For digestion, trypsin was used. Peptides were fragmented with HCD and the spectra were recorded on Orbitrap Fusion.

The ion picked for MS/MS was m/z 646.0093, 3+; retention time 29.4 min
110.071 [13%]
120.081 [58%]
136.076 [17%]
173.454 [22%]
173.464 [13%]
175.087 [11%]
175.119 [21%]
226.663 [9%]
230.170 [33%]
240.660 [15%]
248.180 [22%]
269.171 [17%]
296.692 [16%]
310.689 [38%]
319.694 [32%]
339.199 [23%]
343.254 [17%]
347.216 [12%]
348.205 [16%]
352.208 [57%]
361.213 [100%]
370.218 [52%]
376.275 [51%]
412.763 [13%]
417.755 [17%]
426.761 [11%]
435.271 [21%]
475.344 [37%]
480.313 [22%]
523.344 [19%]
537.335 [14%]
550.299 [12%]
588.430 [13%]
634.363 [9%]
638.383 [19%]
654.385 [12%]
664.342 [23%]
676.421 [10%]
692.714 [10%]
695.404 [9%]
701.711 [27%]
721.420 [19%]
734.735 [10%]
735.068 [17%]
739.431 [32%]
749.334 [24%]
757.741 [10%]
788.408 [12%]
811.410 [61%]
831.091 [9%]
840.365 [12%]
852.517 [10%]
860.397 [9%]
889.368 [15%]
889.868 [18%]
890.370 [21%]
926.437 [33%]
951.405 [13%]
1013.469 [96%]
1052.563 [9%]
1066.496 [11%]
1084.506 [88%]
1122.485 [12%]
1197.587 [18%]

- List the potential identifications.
  1. [+229.1629]-LHGTTLASDFNDFIR, 99%

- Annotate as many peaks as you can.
  H immonium 110.071 | F immonium 120.081 | y1 175.119 | intact tag 230.170 | b2^2+ 240.660 | b3^2+ 269.171 | b4-H2O^2+ 310.689 | b4^2+ 319.694 | b1 343.254 | b5-H2O^2+ 361.213 | b5^2+ 370.218 | b6-H2O^2+ 417.755 | b6^2+ 426.761 | y3 435.271 | b2 480.313 | b3 537.335 | y4 550.299 | b4 638.383 | y5 664.342 | b5-H2O 721.420 | b5 739.431 | y6 811.410 | b6 852.517 | y7 926.437 | y8 1013.469 | y9-H2O 1066.496 | y9 1084.506 | y10 1197.587

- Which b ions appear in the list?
  b1, b2, b3, b4, b5 and b6.